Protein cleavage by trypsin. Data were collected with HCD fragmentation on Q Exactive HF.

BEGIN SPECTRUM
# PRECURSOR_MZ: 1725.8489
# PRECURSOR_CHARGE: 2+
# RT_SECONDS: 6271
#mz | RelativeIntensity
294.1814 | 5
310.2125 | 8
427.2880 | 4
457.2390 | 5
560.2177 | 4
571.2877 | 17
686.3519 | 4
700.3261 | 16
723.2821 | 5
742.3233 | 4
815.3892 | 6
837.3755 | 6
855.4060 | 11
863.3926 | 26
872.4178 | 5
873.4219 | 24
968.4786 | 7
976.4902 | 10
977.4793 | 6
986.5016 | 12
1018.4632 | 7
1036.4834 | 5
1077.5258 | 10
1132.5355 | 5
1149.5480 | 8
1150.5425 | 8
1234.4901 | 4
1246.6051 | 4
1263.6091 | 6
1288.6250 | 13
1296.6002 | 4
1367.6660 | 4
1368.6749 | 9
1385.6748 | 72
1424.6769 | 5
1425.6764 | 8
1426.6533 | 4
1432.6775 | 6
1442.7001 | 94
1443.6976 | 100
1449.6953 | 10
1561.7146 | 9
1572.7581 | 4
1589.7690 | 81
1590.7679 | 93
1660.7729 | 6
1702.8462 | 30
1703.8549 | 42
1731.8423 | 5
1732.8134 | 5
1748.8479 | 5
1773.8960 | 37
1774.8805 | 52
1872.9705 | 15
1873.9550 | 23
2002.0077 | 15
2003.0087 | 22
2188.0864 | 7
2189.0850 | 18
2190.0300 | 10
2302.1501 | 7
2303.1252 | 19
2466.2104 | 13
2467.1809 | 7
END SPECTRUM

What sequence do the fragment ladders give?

A neutral mass of 3449.683 Da follows from the precursor at m/z 1725.8489 with charge 2+.

In the y series, reading runs from the C-terminus and begins at water plus a proton (19.018):
y2 294.1814: +275.1636 = tentatively F + K, order unknown
y3 457.2390: +163.0576 = Y
y ion 571.2877: +114.0487 = possibly N, or G + G
y ion 700.3261: +129.0384 = E
y ion 863.3926: +163.0665 = Y
y ion 976.4902: +113.0976 = L/I
y ion 1077.5258: +101.0356 = T
y ion 1288.6250: +211.0992 = tentatively N + P, order unknown
y ion 1385.6748: +97.0498 = P
y ion 1442.7001: +57.0253 = G
y ion 1589.7690: +147.0689 = F
y ion 1702.8462: +113.0772 = L/I
y ion 1773.8960: +71.0498 = A
y ion 1872.9705: +99.0745 = V
y ion 2002.0077: +129.0372 = E
y ion 2188.0864: +186.0787 = W
End of the y ladder to MH+: 1262.60 = a gap that this step does not resolve

b ions, from the N-terminus, starting at a proton (1.007):
b ion 427.2880: +426.2807 = a gap that this step does not resolve
b ion 873.4219: +446.1339 = a gap that this step does not resolve
b ion 986.5016: +113.0797 = L/I
b ion 1149.5480: +163.0464 = Y
b ion 1263.6091: +114.0611 = N
b ion 1449.6953: +186.0862 = W
b ion 1748.8479: +299.1526 = tentatively L/I + W, order unknown

The steps fix <426.2807><446.1339>LYNWEVALFGP<211.0992>TLYE<114.0487>Y<275.1636>, where a mass stands for residues that they leave open. L stands for leucine or isoleucine, which have the same mass.

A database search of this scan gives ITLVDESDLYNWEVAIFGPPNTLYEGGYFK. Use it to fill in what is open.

- ITLV: calculated 426.284, observed 426.2807
- DESD: calculated 446.129, observed 446.1339
- PN: calculated 211.096, observed 211.0992
- GG: calculated 114.043, observed 114.0487
- FK: calculated 275.163, observed 275.1636
The whole peptide comes to 3449.671 Da, against 3449.683 measured.

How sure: 99%
Assignments: y13 M+1 (1443.6976), y13 (1442.7001), y14 M+1 (1590.7679), y14 (1589.7690), y12 (1385.6748), y15 M+1 (1703.8549), y16 (1773.8960), y15 (1702.8462), y7 (863.3926), b8 (873.4219), y18 M+1 (2003.0087), y19 M+1 (2189.0850), y5 (571.2877), y6 (700.3261), y17 (1872.9705), y18 (2002.0077), y11 (1288.6250), b9 (986.5016), b8-H2O (855.4060), b12 (1449.6953), y9 (1077.5258), y8 (976.4902), b13-NH3 (1561.7146), b10 M+1 (1150.5425), b10 (1149.5480), y13-NH3 (1425.6764), b3-H2O (310.2125), y19 (2188.0864), b9-H2O (968.4786), y20 (2302.1501), b11 (1263.6091), b14-NH3 (1660.7729), b12-NH3 (1432.6775), y13-H2O (1424.6769), b15 (1748.8479), b15-NH3 (1731.8423), y3 (457.2390), y2 (294.1814), b4 (427.2880), y14-NH3 (1572.7581), b11-NH3 (1246.6051), y12-H2O (1367.6660), internal PPNTLY (686.3519)